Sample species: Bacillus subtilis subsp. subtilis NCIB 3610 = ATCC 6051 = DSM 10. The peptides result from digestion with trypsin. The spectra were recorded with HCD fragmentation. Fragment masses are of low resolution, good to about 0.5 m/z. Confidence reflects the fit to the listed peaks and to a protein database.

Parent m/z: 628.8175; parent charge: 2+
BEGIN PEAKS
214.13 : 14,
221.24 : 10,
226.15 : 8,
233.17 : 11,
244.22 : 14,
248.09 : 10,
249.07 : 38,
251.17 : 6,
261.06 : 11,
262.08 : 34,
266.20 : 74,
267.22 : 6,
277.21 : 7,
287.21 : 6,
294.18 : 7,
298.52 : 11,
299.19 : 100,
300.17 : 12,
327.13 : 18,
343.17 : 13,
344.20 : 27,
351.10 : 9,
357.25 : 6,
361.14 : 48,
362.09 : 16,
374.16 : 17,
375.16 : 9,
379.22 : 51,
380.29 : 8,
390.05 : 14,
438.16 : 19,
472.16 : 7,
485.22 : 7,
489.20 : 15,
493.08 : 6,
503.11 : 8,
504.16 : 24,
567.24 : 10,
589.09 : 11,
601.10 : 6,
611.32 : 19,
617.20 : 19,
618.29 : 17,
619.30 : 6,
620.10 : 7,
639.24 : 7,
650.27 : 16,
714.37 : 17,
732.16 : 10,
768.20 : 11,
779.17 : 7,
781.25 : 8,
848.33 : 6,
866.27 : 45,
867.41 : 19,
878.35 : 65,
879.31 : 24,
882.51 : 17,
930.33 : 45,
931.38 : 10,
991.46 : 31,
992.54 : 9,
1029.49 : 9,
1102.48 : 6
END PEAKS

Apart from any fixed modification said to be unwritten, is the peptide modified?
None to report.

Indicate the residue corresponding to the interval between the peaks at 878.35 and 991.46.
The gap comes to 113.11. The residue that fits is leucine or isoleucine (L/I), residue mass 113.08.

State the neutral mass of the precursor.
The neutral mass is 1255.620 Da, from (m/z − 1.00728) × 2.

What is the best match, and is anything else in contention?
HQIPYENIDK
Est. probability: 0.99
Alternatives: nothing close

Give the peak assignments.
* 248.09 = b2-H2O
* 249.07 = b2-NH3
* 262.08 = y2
* 266.20 = b2
* 351.10 = a3
* 357.25 = y3-H2O
* 361.14 = b3-H2O
* 375.16 = y3
* 379.22 = b3
* 380.29 = b3 isotope
* 472.16 = y4-NH3
* 489.20 = y4
* 611.32 = a5
* 618.29 = y5
* 619.30 = y5 isotope
* 639.24 = b5
* 768.20 = b6
* 781.25 = y6
* 878.35 = y7
* 879.31 = y7 isotope
* 882.51 = b7
* 991.46 = y8
* 992.54 = y8 isotope
* 1102.48 = y9-NH3

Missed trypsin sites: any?
None present.

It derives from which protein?
Uncharacterized protein YyaB (yyaB, P37523), residues 78 to 87.